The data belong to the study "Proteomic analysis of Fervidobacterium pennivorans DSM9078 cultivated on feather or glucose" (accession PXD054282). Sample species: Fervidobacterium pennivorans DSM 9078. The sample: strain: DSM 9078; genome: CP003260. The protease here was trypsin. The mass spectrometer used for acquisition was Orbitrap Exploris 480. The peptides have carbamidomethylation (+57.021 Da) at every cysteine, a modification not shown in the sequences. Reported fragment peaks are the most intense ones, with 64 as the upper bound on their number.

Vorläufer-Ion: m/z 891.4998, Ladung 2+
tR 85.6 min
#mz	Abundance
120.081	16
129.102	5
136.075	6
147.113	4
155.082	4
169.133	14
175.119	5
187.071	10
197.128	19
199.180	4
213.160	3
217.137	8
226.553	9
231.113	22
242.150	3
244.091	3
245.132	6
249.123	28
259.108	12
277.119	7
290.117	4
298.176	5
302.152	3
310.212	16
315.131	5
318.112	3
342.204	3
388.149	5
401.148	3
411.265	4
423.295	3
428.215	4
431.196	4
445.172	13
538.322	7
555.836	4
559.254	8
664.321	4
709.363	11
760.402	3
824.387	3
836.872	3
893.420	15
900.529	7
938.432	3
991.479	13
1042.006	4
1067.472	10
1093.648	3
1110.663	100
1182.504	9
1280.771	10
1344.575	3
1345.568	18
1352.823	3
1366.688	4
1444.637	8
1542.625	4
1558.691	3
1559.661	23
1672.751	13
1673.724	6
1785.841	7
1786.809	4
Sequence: MLADAGIPLGNQTVLLR
Assignment confidence: highly likely
Monoisotopic mass: 1780.9869 Da
Backbone bonds with an ion: 7 of 16
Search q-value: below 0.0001
Protein match: L-lysine 2,3-aminomutase (Ferpe_0541, H9UAY6)
Position in protein: 249-265
Observed mass: 1780.985 Da
Cleavage: one end was not made by the enzyme
Annotated peaks: {"y1": 175.119, "y8": 900.529, "y10": 1110.663, "y10²⁺": 555.836, "y12": 1280.771, "b2": 245.132, "b4": 431.196, "b6": 559.254, "a2": 217.137, "int. AGI": 242.150, "int. DAG": 244.091, "int. ADAG": 315.131}